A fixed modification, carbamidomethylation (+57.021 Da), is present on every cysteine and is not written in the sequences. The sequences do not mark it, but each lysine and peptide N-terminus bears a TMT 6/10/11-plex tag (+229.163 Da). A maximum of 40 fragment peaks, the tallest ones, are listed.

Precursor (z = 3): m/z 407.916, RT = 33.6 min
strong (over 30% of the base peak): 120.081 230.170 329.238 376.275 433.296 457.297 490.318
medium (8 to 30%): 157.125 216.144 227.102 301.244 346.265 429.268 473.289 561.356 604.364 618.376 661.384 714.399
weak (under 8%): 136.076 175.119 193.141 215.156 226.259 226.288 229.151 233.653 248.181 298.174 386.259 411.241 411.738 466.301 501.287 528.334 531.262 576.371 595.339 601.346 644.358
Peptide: VQFGANK 99%
Modifications: only the fixed ones | Formula: C50[13C]8H94N12[15N]2O14 | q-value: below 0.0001 | Measured neutral mass: 1220.726 Da | Stretches of unproven order: none
What each peak is:
imm. F	120.081
b2	457.297
tag ion	230.170
y2	490.318
y1	376.275
b1	329.238
b4	661.384
a1	301.244
y3	561.356
y2-NH3	473.289
b3	604.364
y4	618.376
a3	576.371
b4-NH3	644.358
y4-NH3	601.346

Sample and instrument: The sample derives from Homo sapiens. Experimental condition: strain: SaOS-2; material: osteosarcoma cells; tmt mix: MST4 overexpression and empty vector control, three replicates each. Proteins were digested with trypsin. Fragment spectra were generated by HCD and measured on Orbitrap Fusion.